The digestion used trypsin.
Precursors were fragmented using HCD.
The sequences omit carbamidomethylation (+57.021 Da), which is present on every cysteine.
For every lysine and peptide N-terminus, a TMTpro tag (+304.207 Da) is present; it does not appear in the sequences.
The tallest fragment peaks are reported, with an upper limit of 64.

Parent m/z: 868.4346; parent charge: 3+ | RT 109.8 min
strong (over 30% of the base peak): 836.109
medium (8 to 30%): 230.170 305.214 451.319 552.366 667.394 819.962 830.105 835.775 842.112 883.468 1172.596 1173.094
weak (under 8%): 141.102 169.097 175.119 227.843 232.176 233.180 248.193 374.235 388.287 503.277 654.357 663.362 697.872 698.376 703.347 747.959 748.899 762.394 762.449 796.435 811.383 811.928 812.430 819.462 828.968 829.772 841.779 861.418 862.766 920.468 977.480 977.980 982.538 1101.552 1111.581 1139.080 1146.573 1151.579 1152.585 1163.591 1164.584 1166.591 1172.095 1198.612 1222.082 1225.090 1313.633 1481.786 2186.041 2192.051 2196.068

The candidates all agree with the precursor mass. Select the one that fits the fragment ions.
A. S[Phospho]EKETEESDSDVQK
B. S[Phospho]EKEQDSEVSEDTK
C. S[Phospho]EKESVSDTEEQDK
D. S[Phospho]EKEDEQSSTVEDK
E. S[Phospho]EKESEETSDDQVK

Candidate B.

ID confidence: 99%
Interpreted peaks: 305.214 = cleaved tag, 451.319 = y1, 503.277 = b2-H3PO4, 552.366 = y2, 654.357 = b6-H3PO4++, 667.394 = y3, 697.872 = b7-H3PO4++, 698.376 = b7-H3PO4++ 13C, 703.347 = b6++, 762.394 = b8-H3PO4++, 796.435 = y4, 811.383 = b8++, 811.928 = b9-H3PO4++, 812.430 = b9-H3PO4++ 13C, 835.775 = precursor-H3PO4+++, 862.766 = precursor-NH3+++, 883.468 = y5, 977.480 = b12-H3PO4++, 977.980 = b12-H3PO4++ 13C, 982.538 = y6, 1111.581 = y7, 1198.612 = y8, 1313.633 = y9